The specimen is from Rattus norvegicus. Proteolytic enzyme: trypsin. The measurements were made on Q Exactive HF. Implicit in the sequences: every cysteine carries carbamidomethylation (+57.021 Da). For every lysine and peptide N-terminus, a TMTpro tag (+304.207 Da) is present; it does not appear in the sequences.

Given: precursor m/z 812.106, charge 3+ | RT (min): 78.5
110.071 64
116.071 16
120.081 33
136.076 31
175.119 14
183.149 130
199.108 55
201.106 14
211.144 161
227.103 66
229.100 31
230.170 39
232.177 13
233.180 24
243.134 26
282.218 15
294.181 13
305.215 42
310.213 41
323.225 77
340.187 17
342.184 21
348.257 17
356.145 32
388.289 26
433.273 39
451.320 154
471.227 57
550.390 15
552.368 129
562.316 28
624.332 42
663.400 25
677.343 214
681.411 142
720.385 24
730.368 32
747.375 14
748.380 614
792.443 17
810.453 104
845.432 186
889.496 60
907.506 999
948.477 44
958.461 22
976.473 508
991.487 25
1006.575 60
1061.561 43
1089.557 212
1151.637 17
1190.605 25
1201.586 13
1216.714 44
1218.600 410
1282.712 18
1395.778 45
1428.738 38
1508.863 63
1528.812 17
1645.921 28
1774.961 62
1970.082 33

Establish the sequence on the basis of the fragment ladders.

Converting the precursor at m/z 812.106 (3+) to neutral mass gives 2433.296 Da.

y ladder, read from the C-terminal end, beginning with water plus a proton (19.018):
y1 451.320: +432.302 = K(+304.21)
y2 552.368: +101.048 = T
y3 681.411: +129.043 = E
y4 810.453: +129.042 = E
y5 907.506: +97.053 = P
y6 1006.575: +99.069 = V
y8 1216.714: +210.139 = tentatively L/I + P, order unknown
End of the y ladder to MH+: 1217.59 = residues not identified by this step

b ladder, starting at 1.007 for a proton, read from the N-terminus:
b1 433.273: +432.266 = Q with the terminal +304.21
b2 562.316: +129.043 = E
b3 677.343: +115.027 = D
b4 748.380: +71.037 = A
b5 845.432: +97.052 = P
b6 976.473: +131.041 = M
b7 1089.557: +113.084 = L/I
b8 1218.600: +129.043 = E
b10 1428.738: +210.138 = tentatively L/I + P, order unknown

Reading, N- to C-terminus: QEDAPMLE[210.138]VPEETK (unresolved stretches are given as masses). I and L are not distinguished.

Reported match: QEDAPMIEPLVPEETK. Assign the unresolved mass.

210.138 = PL (calculated 210.137)
Calculated mass 2433.296 Da; observed 2433.296 Da.

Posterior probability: 99%
Peak labels: 451.320 [y1]; 552.368 [y2]; 681.411 [y3]; 810.453 [y4]; 907.506 [y5]; 1006.575 [y6]; 1216.714 [y8]; 433.273 [b1]; 562.316 [b2]; 677.343 [b3]; 748.380 [b4]; 845.432 [b5]; 976.473 [b6]; 1089.557 [b7]; 1218.600 [b8]; 1428.738 [b10]; 663.400 [y3-H2O]; 792.443 [y4-H2O]; 889.496 [y5-H2O]; 730.368 [b4-H2O]; 958.461 [b6-H2O]; 720.385 [a4]; 948.477 [a6]; 1061.561 [a7]; 1190.605 [a8]; 183.149 [int. PL-CO]; 199.108 [int. EP-CO]; 201.106 [int. PM-CO]; 211.144 [int. PL]; 227.103 [int. EP]; 229.100 [int. PM]; 243.134 [int. IE]; 310.213 [int. PLV]; 340.187 [int. IEP]; 342.184 [int. PMI]; 356.145 [int. PEE]; 471.227 [int. PMIE]; 305.215 [tag ion]